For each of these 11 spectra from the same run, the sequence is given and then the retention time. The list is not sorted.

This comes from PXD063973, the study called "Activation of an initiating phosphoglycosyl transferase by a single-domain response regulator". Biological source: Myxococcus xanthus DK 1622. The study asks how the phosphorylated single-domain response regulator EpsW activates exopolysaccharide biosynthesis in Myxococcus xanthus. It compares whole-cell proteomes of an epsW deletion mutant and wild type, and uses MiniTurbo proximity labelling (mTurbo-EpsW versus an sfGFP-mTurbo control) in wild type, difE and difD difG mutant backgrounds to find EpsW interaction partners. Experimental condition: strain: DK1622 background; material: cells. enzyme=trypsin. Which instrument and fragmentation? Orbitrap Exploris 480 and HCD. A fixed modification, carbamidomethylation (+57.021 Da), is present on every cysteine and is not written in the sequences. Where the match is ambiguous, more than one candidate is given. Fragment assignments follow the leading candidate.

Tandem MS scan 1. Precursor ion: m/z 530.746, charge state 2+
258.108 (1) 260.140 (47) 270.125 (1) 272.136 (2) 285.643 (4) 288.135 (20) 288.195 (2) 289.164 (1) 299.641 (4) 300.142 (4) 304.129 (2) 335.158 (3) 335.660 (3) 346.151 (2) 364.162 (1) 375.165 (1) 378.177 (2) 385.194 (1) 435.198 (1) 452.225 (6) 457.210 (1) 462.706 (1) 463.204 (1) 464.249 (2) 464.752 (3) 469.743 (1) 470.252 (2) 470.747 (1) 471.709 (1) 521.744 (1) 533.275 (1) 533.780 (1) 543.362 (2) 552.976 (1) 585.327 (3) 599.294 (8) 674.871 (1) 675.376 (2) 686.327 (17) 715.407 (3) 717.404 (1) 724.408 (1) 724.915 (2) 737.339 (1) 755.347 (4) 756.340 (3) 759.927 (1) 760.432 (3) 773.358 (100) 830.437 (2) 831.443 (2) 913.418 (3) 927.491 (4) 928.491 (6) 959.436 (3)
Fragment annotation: 289.164 (y2 +NR) | 452.225 (y3 +Y) | 599.294 (y4 +F) | 686.327 (y5 +S) | 773.358 (y6 +S) | 959.436 (y7 +W) | 288.135 (b2 +TW) | 375.165 (b3 +S) | 272.136 (y2-NH3) | 435.198 (y3-NH3) | 755.347 (y6-H2O) | 378.177 (y6-H2O++) | 471.709 (y7-NH3++) | 270.125 (b2-H2O) | 260.140 (a2) | 521.744 (precursor-H2O++)
Rank 1: TWSSFYNR [0.99]
Likely co-fragmented peptide: HPEPHAVLGIHPDGDGVVIR, 4+, precursor 529.53. Ions: 364.162 (b3) | 543.362 (y5) | 715.407 (y7) | 830.437 (y8) | 927.491 (y9)
tR = 20.9 min

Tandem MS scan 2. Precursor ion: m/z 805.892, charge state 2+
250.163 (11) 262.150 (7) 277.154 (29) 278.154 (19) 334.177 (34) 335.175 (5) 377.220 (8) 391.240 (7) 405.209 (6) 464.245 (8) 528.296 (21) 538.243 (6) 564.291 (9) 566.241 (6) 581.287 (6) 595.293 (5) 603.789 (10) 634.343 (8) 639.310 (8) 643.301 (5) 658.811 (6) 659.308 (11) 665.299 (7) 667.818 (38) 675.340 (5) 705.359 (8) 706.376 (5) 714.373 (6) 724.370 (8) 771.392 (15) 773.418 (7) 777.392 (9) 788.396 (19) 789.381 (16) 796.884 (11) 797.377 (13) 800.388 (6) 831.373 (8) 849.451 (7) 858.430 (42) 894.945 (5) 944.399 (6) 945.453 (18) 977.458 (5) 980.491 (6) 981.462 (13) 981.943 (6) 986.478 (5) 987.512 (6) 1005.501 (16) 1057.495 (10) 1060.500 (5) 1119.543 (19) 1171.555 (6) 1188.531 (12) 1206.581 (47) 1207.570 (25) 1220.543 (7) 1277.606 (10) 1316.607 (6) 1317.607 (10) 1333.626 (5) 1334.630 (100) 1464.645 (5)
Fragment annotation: 278.154 (y2 +MK) | 391.240 (y3 +L) | 528.296 (y4 +H) | 714.373 (y5 +W) | 771.392 (y6 +G) | 858.430 (y7 +S) | 1005.501 (y8 +F) | 1119.543 (y9 +N) | 1206.581 (y10 +S) | 603.789 (y10++) | 1277.606 (y11 +A) | 639.310 (y11++) | 1334.630 (y12 +G) | 667.818 (y12++) | 724.370 (y13++ +I) | 277.154 (b2 +YI) | 334.177 (b3 +G) | 405.209 (b4 +A) | 1220.543 (b11) | 1333.626 (b12 +L) | 1317.607 (y12-NH3) | 659.308 (y12-NH3++) | 1316.607 (b12-NH3) | 658.811 (b12-NH3++) | 377.220 (a4) | 796.884 (precursor-H2O++) | 797.377 (precursor-NH3++)
Rank 1: YIGASNFSGWHLMK [0.99]
tR = 27.9 min

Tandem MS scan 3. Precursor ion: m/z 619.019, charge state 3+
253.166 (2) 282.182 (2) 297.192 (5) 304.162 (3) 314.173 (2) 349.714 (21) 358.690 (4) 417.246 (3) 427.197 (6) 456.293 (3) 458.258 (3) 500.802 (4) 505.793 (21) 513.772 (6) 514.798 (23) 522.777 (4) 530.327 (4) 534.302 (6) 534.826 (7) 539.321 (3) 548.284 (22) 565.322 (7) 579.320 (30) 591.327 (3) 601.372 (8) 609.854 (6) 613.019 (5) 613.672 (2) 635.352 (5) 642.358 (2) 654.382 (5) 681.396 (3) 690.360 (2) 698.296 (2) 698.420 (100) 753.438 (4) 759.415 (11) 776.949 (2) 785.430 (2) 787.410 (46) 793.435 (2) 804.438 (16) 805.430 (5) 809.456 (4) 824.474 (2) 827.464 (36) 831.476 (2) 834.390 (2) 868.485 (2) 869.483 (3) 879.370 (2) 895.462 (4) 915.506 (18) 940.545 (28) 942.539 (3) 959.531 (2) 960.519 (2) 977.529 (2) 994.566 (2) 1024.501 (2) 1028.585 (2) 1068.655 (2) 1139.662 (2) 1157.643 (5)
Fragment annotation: 304.162 (y2 +ER) | 417.246 (y3 +L) | 530.327 (y4 +L) | 601.372 (y5 +A) | 698.420 (y6 +P) | 349.714 (y6++) | 827.464 (y7 +E) | 940.545 (y8 +L) | 534.826 (y9++ +K) | 654.382 (y12++ +APA) | 793.435 (y14++ +YD) | 548.284 (b4) | 358.690 (b6++ +AP) | 787.410 (b7 +A) | 915.506 (b8 +K) | 458.258 (b8++) | 1028.585 (b9 +L) | 514.798 (b9++) | 1157.643 (b10 +E) | 579.320 (b10++) | 681.396 (y6-NH3) | 809.456 (y7-H2O) | 253.166 (b2-NH3) | 505.793 (b9-H2O++) | 759.415 (a7) | 613.019 (precursor-H2O+++) | 282.182 (PAL internal) | 297.192 (PAK internal) | 539.321 (PAKLE internal)
Rank 1: IRYDAPAKLEPALLER [0.99]
tR = 23.9 min

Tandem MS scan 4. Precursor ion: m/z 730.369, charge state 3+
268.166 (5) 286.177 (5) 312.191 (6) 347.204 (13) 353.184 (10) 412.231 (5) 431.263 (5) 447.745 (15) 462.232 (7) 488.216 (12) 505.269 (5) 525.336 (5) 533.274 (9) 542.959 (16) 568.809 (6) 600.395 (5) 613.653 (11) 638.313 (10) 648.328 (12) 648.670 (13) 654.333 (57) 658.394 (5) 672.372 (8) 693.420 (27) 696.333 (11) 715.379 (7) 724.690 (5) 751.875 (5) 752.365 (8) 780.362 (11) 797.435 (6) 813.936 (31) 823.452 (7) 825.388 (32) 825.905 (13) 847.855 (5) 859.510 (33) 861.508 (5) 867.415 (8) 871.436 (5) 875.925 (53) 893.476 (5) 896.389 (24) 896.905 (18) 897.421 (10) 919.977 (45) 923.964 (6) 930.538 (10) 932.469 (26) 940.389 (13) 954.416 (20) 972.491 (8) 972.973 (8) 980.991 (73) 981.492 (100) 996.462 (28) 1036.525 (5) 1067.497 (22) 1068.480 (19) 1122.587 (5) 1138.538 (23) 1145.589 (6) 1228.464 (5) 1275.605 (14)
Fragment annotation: 347.204 (y3 +ATR) | 462.232 (y4 +D) | 533.274 (y5 +A) | 696.333 (y6 +Y) | 825.388 (y7 +E) | 954.416 (y8 +E) | 1067.497 (y9 +L) | 1138.538 (y10 +A) | 1275.605 (y11 +H) | 638.313 (y11++) | 751.875 (y13++ +NL) | 875.925 (y15++ +TF) | 932.469 (y16++ +L) | 980.991 (y17++ +P) | 654.333 (y17+++) | 1122.587 (b10) | 867.415 (y15-NH3++) | 923.964 (y16-NH3++) | 972.491 (y17-NH3++) | 1036.525 (y18-H2O++) | 724.690 (precursor-NH3+++) | 312.191 (PLT internal) | 981.492 (y17++ isotope)
Rank 1: VEPLTFNLHALEEYADATR [0.99]
tR = 35.9 min

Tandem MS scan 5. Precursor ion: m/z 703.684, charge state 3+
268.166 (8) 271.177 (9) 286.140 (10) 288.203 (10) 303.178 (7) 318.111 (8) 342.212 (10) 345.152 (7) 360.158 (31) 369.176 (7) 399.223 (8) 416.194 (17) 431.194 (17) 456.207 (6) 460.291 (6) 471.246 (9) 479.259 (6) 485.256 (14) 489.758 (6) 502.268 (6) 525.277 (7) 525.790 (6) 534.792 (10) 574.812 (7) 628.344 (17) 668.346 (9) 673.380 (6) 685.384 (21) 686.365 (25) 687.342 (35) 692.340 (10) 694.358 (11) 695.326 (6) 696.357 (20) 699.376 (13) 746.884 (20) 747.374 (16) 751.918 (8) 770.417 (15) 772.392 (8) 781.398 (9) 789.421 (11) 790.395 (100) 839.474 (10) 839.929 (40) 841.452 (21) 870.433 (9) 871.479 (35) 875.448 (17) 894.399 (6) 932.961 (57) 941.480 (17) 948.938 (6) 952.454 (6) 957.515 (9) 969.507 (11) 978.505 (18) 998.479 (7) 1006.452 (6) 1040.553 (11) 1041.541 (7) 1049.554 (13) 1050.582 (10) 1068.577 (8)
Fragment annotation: 303.178 (y2 +QR) | 628.344 (y5 +PVE) | 699.376 (y6 +A) | 770.417 (y7 +A) | 841.452 (y8 +A) | 978.505 (y9 +H) | 489.758 (y9++) | 1049.554 (y10 +A) | 525.277 (y10++) | 574.812 (y11++ +V) | 696.357 (y14++ +GGE) | 746.884 (y15++ +T) | 790.395 (y16++ +S) | 839.929 (y17++ +V) | 875.448 (y18++ +A) | 932.961 (y19++ +D) | 998.479 (y20++ +M) | 360.158 (b3 +LMD) | 431.194 (b4 +A) | 687.342 (y14-H2O++) | 781.398 (y16-H2O++) | 268.166 (APV internal) | 286.140 (DAV internal) | 318.111 (MDA internal)
Rank 1: LMDAVSTGGEVAHAAAPVEQR [0.99]
tR = 20.5 min

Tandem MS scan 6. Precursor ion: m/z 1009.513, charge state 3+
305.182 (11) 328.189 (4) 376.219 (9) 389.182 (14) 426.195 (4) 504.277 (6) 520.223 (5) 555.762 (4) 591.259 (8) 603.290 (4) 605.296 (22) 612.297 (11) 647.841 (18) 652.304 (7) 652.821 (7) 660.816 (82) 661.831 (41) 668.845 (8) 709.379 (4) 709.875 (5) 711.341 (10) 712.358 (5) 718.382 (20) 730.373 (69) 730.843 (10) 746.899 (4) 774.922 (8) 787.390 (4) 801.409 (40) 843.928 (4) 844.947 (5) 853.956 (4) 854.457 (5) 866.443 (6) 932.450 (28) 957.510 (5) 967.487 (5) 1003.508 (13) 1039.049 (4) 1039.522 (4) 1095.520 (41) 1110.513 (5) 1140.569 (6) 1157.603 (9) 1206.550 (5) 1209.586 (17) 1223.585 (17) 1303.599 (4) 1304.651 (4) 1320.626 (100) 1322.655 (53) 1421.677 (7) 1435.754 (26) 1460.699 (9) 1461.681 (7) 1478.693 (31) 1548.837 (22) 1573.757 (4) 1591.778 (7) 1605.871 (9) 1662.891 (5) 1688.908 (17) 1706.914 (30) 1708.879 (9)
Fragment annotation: 305.182 (y3 +TGK) | 376.219 (y4 +A) | 504.277 (y5 +Q) | 730.373 (y7 +PE) | 801.409 (y8 +A) | 932.450 (y9 +M) | 1095.520 (y10 +Y) | 1320.626 (y12 +PQ) | 660.816 (y12++) | 1421.677 (y13 +T) | 711.341 (y13++) | 1478.693 (y14 +G) | 1591.778 (y15 +L) | 328.189 (b3 +VID) | 866.443 (b8) | 967.487 (b9 +T) | 1209.586 (b12 +QGG) | 605.296 (b12++) | 1435.754 (b14 +IL) | 718.382 (b14++) | 1548.837 (b15 +L) | 774.922 (b15++) | 1605.871 (b16 +G) | 1706.914 (b17 +T) | 853.956 (b17++) | 1206.550 (y11-NH3) | 603.290 (y11-H2O++) | 1303.599 (y12-NH3) | 652.304 (y12-NH3++) | 1461.681 (y14-NH3) | 730.843 (y14-H2O++) | 1573.757 (y15-H2O) | 787.390 (y15-H2O++) | 843.928 (y16-H2O++) | 712.358 (b7-NH3) | 1304.651 (b13-H2O) | 709.379 (b14-H2O++) | 1688.908 (b17-H2O) | 844.947 (b17-H2O++) | 957.510 (b19-H2O++) | 1039.522 (b20-NH3++) | 1140.569 (b22-NH3++) | 1003.508 (precursor-H2O+++) | 389.182 (PQY internal) | 426.195 (APEQ internal) | 520.223 (PQYM internal) | 591.259 (PQYMA internal) | 709.875 (b14-H2O++ isotope) | 854.457 (b17++ isotope)
Rank 1: VIDSQSVHTQGGILLGTPQYMAPEQATGK [0.99]
tR = 26.7 min

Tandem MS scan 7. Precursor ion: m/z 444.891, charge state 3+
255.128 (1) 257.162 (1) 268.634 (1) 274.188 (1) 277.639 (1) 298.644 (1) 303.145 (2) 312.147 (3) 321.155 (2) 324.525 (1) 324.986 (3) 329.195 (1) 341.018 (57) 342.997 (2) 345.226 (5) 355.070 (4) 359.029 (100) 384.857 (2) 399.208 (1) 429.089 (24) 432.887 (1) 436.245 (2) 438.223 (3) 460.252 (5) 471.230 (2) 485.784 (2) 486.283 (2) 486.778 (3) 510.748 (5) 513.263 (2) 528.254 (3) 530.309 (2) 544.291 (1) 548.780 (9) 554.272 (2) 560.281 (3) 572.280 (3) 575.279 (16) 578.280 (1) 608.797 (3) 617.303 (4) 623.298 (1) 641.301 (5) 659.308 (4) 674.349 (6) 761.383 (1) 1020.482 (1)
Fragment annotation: 274.188 (y2 +VR) | 345.226 (y3 +A) | 460.252 (y4 +D) | 575.279 (y5 +D) | 674.349 (y6 +V) | 761.383 (y7 +S) | 471.230 (b4) | 572.280 (b5 +T) | 659.308 (b6 +S) | 257.162 (y2-NH3) | 554.272 (b5-H2O) | 277.639 (b5-H2O++) | 641.301 (b6-H2O) | 321.155 (b6-H2O++) | 329.195 (a3)
Rank 1: ERANTSVDDAVR [0.90]
tR = 8.8 min

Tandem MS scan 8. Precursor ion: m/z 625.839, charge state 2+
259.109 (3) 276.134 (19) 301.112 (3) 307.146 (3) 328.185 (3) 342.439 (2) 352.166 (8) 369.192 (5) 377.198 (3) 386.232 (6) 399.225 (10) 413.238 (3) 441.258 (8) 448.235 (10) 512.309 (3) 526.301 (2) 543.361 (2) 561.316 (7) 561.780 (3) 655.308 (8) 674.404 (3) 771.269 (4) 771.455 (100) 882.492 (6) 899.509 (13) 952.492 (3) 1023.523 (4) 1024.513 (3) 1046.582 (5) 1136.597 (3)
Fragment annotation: 377.198 (y3 +MAR) | 448.235 (y4 +A) | 561.316 (y5 +L) | 674.404 (y6 +L) | 771.455 (y7 +P) | 386.232 (y7++) | 899.509 (y8 +Q) | 1046.582 (y9 +F) | 352.166 (b3 +GFF) | 882.492 (y8-NH3) | 276.134 (FQ internal)
Rank 1: GFFQPLLAMAR [0.99]
tR = 37.3 min

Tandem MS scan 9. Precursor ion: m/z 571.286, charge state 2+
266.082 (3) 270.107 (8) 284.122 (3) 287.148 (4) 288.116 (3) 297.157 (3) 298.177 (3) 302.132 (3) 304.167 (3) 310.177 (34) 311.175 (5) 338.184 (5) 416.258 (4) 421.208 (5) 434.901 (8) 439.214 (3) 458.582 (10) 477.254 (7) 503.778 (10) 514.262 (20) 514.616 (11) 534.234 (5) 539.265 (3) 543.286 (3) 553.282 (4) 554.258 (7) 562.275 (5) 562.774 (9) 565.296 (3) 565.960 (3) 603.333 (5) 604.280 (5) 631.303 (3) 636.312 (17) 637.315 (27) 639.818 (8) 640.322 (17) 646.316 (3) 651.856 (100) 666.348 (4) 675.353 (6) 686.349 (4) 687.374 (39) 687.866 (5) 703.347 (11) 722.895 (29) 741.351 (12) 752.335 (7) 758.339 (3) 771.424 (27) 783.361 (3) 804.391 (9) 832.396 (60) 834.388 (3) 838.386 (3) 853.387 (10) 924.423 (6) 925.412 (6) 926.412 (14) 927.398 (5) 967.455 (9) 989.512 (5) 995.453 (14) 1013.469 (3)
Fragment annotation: 310.177 (y2 +YK) | 439.214 (y3 +E) | 838.386 (y7) | 604.280 (b5) | 703.347 (b6 +V) | 832.396 (b7 +E) | 995.453 (b8 +Y) | 421.208 (y3-H2O) | 287.148 (b2-NH3) | 675.353 (a6) | 804.391 (a7) | 967.455 (a8) | 562.275 (precursor-H2O++) | 562.774 (precursor-NH3++)
Rank 1: FREGNVEYK [0.98]
tR = 11.7 min

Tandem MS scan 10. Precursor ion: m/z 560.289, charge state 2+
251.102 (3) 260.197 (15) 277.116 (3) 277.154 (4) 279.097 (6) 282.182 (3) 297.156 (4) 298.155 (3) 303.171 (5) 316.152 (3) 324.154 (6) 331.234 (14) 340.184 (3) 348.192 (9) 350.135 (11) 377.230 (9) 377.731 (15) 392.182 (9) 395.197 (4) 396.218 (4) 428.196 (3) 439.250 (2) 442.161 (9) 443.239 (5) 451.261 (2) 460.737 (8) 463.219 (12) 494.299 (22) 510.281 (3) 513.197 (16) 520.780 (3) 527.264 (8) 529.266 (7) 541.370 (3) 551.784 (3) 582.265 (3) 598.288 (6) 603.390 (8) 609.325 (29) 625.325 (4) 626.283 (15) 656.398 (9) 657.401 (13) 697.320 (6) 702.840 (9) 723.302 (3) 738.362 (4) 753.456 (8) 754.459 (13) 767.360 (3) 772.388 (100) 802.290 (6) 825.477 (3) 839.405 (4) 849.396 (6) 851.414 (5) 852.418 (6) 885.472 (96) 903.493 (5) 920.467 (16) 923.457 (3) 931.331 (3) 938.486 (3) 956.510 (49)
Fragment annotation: 260.197 (y2 +LK) | 331.234 (y3 +A) | 494.299 (y4 +Y) | 609.325 (y5 +D) | 772.388 (y6 +Y) | 885.472 (y7 +I) | 443.239 (y7++) | 956.510 (y8 +A) | 348.192 (b3 +YAI) | 626.283 (b5 +YD) | 598.288 (a5) | 251.102 (YD-CO internal) | 277.154 (IY internal) | 279.097 (YD internal) | 350.135 (DYA internal) | 392.182 (IYD internal) | 442.161 (YDY internal) | 463.219 (AIYD internal) | 513.197 (YDYA internal)
Rank 1: YAIYDYALK [0.99]
tR = 25.6 min

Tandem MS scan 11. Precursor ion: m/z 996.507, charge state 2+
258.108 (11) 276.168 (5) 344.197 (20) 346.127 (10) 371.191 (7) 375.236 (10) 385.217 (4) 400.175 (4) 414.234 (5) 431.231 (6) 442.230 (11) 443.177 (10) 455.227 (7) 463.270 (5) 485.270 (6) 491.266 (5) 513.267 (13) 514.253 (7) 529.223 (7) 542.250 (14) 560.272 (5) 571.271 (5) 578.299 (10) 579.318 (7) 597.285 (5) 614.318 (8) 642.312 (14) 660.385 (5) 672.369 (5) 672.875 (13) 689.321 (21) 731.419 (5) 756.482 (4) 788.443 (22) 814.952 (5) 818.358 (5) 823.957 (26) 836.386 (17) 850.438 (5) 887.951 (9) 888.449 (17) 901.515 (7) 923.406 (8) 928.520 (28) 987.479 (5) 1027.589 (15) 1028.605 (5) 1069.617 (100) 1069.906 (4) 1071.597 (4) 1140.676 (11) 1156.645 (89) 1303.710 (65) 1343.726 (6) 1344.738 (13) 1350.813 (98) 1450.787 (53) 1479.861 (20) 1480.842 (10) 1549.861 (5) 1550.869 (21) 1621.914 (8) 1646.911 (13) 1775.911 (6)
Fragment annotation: 276.168 (y2 +TR) | 375.236 (y3 +V) | 660.385 (y5 +WV) | 731.419 (y6 +A) | 788.443 (y7 +G) | 901.515 (y8 +L) | 1069.617 (y10 +PA) | 1156.645 (y11 +S) | 1303.710 (y12 +F) | 1450.787 (y13 +F) | 1549.861 (y14 +V) | 1646.911 (y15 +P) | 823.957 (y15++) | 346.127 (b3 +SEE) | 443.177 (b4 +P) | 542.250 (b5 +V) | 689.321 (b6 +F) | 836.386 (b7 +F) | 923.406 (b8 +S) | 814.952 (y15-H2O++) | 818.358 (b7-H2O) | 514.253 (a5) | 344.197 (PVF internal) | 491.266 (PVFF internal) | 578.299 (PVFFS internal)
Rank 1: SEEPVFFSPALGAWVVTR [0.90]
Likely co-fragmented peptide: GAELAAEPILVGDLLVQGAR, 2+, precursor 996.56. Ions: 258.108 (b3) | 371.191 (b4) | 442.230 (b5) | 513.267 (b6) | 642.312 (b7) | 928.520 (y9) | 1027.589 (y10) | 1140.676 (y11) | 1350.813 (y13) | 1479.861 (y14)
tR = 40.3 min